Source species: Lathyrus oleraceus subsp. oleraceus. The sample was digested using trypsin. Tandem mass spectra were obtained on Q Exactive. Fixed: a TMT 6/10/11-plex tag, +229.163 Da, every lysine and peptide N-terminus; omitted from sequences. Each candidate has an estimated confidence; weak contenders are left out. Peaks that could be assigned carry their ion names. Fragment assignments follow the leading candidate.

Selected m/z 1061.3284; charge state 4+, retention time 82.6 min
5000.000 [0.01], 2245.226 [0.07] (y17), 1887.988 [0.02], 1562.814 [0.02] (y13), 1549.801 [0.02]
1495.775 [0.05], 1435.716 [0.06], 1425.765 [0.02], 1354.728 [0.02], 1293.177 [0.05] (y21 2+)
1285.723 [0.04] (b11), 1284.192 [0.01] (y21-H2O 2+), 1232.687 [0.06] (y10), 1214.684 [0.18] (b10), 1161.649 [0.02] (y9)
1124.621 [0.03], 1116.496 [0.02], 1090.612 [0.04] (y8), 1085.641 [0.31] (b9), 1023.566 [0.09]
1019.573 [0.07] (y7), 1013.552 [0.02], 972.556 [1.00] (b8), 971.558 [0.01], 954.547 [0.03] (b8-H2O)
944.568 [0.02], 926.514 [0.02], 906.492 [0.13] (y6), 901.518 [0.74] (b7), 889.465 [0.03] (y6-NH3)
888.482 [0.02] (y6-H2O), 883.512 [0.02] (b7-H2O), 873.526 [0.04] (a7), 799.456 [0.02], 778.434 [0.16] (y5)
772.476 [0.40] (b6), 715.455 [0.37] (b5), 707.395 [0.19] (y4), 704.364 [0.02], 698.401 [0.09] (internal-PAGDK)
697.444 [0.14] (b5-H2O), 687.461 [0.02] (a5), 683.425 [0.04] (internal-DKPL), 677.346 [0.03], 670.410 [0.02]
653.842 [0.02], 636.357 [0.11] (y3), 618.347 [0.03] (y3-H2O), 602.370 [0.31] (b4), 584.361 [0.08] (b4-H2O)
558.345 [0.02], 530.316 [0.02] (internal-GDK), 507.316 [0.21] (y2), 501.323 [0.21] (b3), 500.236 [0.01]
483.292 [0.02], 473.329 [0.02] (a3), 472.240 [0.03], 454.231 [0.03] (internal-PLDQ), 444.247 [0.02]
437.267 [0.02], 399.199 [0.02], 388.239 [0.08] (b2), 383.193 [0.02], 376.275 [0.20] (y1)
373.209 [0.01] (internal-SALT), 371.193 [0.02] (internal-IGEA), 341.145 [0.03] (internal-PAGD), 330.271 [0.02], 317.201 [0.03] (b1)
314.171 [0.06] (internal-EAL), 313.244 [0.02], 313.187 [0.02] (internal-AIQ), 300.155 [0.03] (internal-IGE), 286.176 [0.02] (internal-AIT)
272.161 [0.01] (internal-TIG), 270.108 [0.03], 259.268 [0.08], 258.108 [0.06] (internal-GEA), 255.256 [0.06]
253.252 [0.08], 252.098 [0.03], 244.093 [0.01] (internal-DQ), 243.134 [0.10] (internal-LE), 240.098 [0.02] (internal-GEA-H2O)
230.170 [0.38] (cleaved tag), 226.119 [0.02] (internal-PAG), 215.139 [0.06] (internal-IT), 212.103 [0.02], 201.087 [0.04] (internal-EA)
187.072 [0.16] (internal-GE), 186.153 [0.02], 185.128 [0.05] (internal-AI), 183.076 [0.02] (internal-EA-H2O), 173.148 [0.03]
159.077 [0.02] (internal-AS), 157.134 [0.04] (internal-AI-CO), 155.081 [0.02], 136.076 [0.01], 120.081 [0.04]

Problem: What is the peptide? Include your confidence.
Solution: SAITIGEALEASALTPAGDKPLDQSDAAAIQAAEMK
Certainty: 99%

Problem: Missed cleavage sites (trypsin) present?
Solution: None.

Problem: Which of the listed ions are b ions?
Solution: b1, b2, b3, b4, b5, b6, b7, b8, b9, b10 and b11.

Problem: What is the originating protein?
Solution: SMP domain-containing protein (KIW84_061670, A0A9D4W6B4, Pisum sativum), residues 134 to 169.

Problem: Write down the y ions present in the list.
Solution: y1, y2, y3, y4, y5, y6, y7, y8, y9, y10, y13, y17 and y21.